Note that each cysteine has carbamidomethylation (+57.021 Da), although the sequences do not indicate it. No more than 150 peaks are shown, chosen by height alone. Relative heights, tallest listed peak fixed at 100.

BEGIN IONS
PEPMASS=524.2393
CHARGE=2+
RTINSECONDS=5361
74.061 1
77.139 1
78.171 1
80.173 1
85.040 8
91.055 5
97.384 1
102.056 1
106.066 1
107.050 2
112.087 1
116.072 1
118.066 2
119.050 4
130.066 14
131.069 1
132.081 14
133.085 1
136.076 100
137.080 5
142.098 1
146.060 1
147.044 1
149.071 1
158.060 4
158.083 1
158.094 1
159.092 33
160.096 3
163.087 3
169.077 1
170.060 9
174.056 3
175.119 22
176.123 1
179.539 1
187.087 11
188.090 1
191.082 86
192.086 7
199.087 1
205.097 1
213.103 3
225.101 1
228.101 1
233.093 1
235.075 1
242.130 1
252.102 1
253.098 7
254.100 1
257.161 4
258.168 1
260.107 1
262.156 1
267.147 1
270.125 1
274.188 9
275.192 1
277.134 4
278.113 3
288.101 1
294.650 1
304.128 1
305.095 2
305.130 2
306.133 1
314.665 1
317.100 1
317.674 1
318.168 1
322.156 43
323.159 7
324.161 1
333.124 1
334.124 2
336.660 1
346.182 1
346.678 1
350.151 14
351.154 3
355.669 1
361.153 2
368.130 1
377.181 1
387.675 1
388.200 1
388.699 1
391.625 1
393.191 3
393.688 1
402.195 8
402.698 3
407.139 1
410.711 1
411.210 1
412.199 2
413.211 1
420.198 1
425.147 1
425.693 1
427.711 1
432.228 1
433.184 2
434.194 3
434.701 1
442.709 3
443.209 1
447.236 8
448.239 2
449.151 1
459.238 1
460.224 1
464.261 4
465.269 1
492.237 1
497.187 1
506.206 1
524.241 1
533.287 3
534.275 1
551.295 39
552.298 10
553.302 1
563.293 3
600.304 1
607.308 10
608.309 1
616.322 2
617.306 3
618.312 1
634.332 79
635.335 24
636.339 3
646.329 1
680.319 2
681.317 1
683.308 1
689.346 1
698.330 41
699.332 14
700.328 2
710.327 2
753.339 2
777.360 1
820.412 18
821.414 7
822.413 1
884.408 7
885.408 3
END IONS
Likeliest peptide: YWM[+15.9949]SW[+3.9949]VR
Probability correct: 0.90
Mods: oxidation on M3 and oxidation to kynurenine on W5
Bond coverage: 6 of 6
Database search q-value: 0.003
Precursor neutral mass: 1046.464 Da
Peak labels:
112.087 → R-NH3 immonium
136.076 → Y immonium
137.080 → Y immonium M+1
158.094 → y1-NH3
159.092 → W immonium
160.096 → W immonium M+1
175.119 → y1
176.123 → y1 M+1
235.075 → int. M[+15.9949]S
257.161 → y2-NH3
267.147 → y4-H2O++
274.188 → y2
275.192 → y2 M+1
278.113 → int. SW[+3.9949]
322.156 → a2
323.159 → a2 M+1
324.161 → a2 M+2
334.124 → int. WM[+15.9949]
350.151 → b2
351.154 → b2 M+1
377.181 → int. SW[+3.9949]V
407.139 → int. M[+15.9949]SW[+3.9949]-H2O
410.711 → y6-CH4SO++
411.210 → y6-CH4SO++ M+1
425.147 → int. M[+15.9949]SW[+3.9949]
434.194 → y6-NH3++
442.709 → y6++
443.209 → y6++ M+1
447.236 → y3-NH3
448.239 → y3-NH3 M+1
464.261 → y3
465.269 → y3 M+1
497.187 → b3
524.241 → precursor++
533.287 → y4-H2O
551.295 → y4
552.298 → y4 M+1
553.302 → y4 M+2
634.332 → y5-CH4SO
635.335 → y5-CH4SO M+1
636.339 → y5-CH4SO M+2
680.319 → y5-H2O
681.317 → y5-H2O M+1
698.330 → y5
699.332 → y5 M+1
820.412 → y6-CH4SO
821.414 → y6-CH4SO M+1
822.413 → y6-CH4SO M+2
884.408 → y6
885.408 → y6 M+1

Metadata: The protein sample was treated with trypsin for digestion. Setup: Q Exactive HF, HCD.